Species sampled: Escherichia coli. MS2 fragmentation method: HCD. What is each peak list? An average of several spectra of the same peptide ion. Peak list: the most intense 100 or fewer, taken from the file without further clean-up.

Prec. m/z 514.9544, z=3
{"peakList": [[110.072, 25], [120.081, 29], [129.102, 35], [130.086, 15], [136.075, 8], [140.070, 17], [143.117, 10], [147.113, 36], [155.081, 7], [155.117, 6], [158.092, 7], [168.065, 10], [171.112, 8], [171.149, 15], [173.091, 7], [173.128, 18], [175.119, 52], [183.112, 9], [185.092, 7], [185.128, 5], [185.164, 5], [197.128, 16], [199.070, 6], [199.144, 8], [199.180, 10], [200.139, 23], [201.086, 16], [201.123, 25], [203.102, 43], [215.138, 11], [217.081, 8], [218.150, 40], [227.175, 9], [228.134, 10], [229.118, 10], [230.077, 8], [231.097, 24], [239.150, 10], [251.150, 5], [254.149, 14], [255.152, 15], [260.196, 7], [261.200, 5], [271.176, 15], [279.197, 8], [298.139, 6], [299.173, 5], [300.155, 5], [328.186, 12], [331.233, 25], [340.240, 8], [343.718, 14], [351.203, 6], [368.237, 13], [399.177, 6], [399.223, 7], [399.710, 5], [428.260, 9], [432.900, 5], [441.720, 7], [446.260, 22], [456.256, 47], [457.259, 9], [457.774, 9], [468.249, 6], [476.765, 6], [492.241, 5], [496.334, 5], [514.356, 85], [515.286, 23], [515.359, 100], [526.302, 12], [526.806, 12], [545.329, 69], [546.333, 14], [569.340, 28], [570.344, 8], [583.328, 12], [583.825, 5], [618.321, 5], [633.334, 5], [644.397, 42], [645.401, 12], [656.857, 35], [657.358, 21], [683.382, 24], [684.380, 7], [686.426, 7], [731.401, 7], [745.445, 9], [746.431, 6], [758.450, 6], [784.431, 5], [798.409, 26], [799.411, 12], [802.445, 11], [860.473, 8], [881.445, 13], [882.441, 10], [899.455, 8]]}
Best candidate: VRAELNDTVVDIAK - 99%
Chemical formula: C66H115N19O23
Calculated mass: 1541.8413 Da
Bonds covered: 10 of 13
Protein match: ATP-dependent RNA helicase HrpA (hrpA, P43329)
Species: Escherichia coli
Stretches of unproven order: V1-E4
Interpreted peaks: 147.113 (y1), 218.150 (y2), 331.233 (y3), 446.260 (y4), 545.329 (y5), 644.397 (y6), 745.445 (y7), 860.473 (y8), 456.256 (b4), 569.340 (b5), 683.382 (b6), 798.409 (b7), 399.710 (b7^2+), 899.455 (b8), 129.102 (y1-H2O), 130.086 (y1-NH3), 200.139 (y2-H2O), 201.123 (y2-NH3), 239.150 (b2-NH3), 120.081 (b2-NH3^2+), 881.445 (b8-H2O), 441.720 (b8-NH3^2+), 428.260 (a4), 300.155 (internal-DIA), 328.186 (internal-VDI), 399.223 (internal-VDIA), 457.259 (b4 M+1), 546.333 (y5 M+1), 570.344 (b5 M+1), 645.401 (y6 M+1), 684.380 (b6 M+1), 799.411 (b7 M+1), 882.441 (b8-H2O M+1)